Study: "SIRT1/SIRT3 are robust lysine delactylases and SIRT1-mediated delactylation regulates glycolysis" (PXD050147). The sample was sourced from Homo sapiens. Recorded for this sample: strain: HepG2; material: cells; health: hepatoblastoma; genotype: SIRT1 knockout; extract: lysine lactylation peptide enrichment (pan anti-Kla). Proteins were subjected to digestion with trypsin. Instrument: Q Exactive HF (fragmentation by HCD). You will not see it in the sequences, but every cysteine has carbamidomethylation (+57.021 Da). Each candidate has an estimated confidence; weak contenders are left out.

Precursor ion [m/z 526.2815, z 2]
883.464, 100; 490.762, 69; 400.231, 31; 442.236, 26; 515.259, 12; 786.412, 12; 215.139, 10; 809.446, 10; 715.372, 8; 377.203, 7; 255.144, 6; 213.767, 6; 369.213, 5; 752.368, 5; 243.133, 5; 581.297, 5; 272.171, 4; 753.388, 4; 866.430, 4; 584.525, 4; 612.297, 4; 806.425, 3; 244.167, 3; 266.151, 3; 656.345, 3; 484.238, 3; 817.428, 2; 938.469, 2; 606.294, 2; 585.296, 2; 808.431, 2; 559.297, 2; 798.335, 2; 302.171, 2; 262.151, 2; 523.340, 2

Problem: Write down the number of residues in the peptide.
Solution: The peptide has 10 residues.

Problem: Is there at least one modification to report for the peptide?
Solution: Modified: yes (lactylation on K5).

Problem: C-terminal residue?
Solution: Arginine, i.e. R.

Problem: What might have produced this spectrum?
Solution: APPAK(+72.02)DGAPR
Posterior probability: 0.90

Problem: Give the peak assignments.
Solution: 883.464: y8 | 490.762: y9²⁺ | 400.231: y4 | 442.236: y8²⁺ | 515.259: y5 | 786.412: y7 | 715.372: y6 | 255.144: y2-NH3 | 369.213: internal PAK(+72.02) | 581.297: internal PPAK(+72.02)D | 272.171: y2 | 866.430: y8-NH3 | 612.297: internal PAK(+72.02)DGA | 266.151: b3 | 484.238: internal PAK(+72.02)D